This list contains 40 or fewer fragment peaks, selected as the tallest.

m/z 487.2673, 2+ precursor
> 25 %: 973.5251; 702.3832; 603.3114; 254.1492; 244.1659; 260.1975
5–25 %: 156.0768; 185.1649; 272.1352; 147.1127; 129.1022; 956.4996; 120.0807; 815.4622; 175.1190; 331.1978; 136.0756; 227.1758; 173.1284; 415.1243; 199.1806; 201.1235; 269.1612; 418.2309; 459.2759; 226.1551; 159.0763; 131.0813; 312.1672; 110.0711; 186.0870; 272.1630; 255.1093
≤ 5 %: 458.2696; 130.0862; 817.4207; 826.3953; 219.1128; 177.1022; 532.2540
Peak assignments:
147.1127  y1 +K
244.1659  y2 +P
331.1978  y3 +S
418.2309  y4 +S
603.3114  y6 +GQ
702.3832  y7 +V
815.4622  y8 +L
159.0763  b2 +AS
272.1630  b3 +L
129.1022  y1-H2O
130.0862  y1-NH3
226.1551  y2-H2O
254.1492  b3-H2O
131.0813  a2
173.1284  internal SL-CO
186.0870  internal GQ
201.1235  internal SL
Suggested sequence: ASLVGQSSPK, confident, 99%
PTMs: none
Chemical formula: C41H72N12O15
Calculated mass: 972.5240 Da
Matched intensity: 55%
Backbone bonds with an ion: 7 of 9
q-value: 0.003

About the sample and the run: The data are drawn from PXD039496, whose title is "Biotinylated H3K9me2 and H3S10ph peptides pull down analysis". Organism: Mus musculus. Recorded for this sample: strain: EGFP-SSC cell line; material: spermatogonial stem cell lysate; treatment: H3S10ph peptide bait; time: 48 h differentiation co-culture; extract: biotin-streptavidin peptide pull-down, on-bead digest. The protein sample was treated with trypsin for digestion. Instrument used: Orbitrap Fusion Lumos. Note that fragments of known charge are reported as if singly charged.